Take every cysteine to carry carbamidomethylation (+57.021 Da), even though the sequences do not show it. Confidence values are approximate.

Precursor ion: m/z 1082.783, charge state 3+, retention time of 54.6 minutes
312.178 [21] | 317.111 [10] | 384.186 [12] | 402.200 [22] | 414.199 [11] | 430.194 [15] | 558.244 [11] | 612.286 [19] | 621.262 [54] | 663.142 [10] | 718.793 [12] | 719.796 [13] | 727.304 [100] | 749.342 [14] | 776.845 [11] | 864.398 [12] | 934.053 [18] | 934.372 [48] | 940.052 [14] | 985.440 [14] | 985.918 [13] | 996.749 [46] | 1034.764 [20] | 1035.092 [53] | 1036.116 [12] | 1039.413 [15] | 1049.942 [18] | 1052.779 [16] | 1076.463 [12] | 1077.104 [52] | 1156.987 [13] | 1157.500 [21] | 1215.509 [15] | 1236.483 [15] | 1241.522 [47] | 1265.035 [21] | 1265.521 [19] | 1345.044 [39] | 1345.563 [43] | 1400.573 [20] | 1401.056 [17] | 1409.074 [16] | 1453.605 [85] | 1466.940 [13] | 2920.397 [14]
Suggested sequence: SGN[Deamidated]GIQCTDVDECKEVPDACFNHNGEHR (90%)
Cleavages seen: 14 of 27; Protein match: Thrombospondin-1 (THBS1, P07996); Measured neutral mass: 3245.327 Da; Residues the ladder does not order: S1-G2, N3-G4, T8-D9, V10-D11, C13-E15, P17-D18, A19-N22, N24-E26, H27-R28
Peak annotations:
312.178 [21] "y2" | 317.111 [10] "b4" | 384.186 [12] "unknown" | 402.200 [22] "a5" | 414.199 [11] "int. N[Deamidated]GIQ" | 430.194 [15] "b5" | 558.244 [11] "b6" | 612.286 [19] "y5" | 621.262 [54] "y10++" | 663.142 [10] "unknown" | 718.793 [12] "y12-NH3++" | 719.796 [13] "unknown" | 727.304 [100] "y12++" | 749.342 [14] "y6" | 776.845 [11] "y13++" | 864.398 [12] "unknown" | 934.053 [18] "unknown" | 934.372 [48] "b9" | 940.052 [14] "unknown" | 985.440 [14] "y16++" | 985.918 [13] "unknown" | 996.749 [46] "unknown" | 1034.764 [20] "y26+++" | 1035.092 [53] "y26+++ 13C" | 1036.116 [12] "unknown" | 1039.413 [15] "unknown" | 1049.942 [18] "y17++" | 1052.779 [16] "unknown" | 1076.463 [12] "unknown" | 1077.104 [52] "p-NH3+++" | 1156.987 [13] "y19++" | 1157.500 [21] "unknown" | 1215.509 [15] "unknown" | 1236.483 [15] "unknown" | 1241.522 [47] "y10" | 1265.035 [21] "y21++" | 1265.521 [19] "unknown" | 1345.044 [39] "y22++" | 1345.563 [43] "unknown" | 1400.573 [20] "y23-NH3++" | 1401.056 [17] "unknown" | 1409.074 [16] "y23++" | 1453.605 [85] "y12" | 1466.940 [13] "unknown" | 2920.397 [14] "unknown"

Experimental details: The material is from Homo sapiens. Sample details: material: peripheral blood mononuclear cell nuclear extract; treatment: none (nuclear proteome); extract: nuclear extract, FASP digest; method: label-free, SAX fractionation; fraction: SAX pH 4. Tandem mass spectra were obtained by HCD.